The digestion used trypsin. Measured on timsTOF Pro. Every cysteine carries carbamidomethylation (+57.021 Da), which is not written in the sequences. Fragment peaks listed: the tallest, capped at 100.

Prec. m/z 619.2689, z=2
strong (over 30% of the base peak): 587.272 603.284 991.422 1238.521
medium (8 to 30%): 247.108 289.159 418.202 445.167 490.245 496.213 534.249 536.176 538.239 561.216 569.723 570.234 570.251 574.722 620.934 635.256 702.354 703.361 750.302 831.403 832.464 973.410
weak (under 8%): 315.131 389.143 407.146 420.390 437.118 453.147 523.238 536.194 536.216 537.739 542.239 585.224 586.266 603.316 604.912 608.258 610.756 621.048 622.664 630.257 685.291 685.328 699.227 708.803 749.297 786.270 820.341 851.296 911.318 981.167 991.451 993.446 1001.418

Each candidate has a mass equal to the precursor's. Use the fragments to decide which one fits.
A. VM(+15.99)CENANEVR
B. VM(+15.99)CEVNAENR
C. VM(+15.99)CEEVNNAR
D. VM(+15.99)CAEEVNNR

B.

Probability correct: 99%
Assigned peaks:
- y2, 289.159
- y3, 418.202
- y5, 603.284
- y6, 702.354
- y7, 831.403
- y8, 991.422
- y8(2+), 496.213
- y9(2+), 569.723
- b2, 247.108
- b3, 407.146
- b4, 536.176
- b5, 635.256
- b6, 749.297
- b7, 820.341
- y5-17, 586.266
- y6-17, 685.328
- y8-18, 973.410
- y9-17(2+), 561.216
- b6-64, 685.291
- parent-64(2+), 587.272
- parent-17(2+), 610.756
- int. NAE, 315.131
- int. M(+15.99)CE, 437.118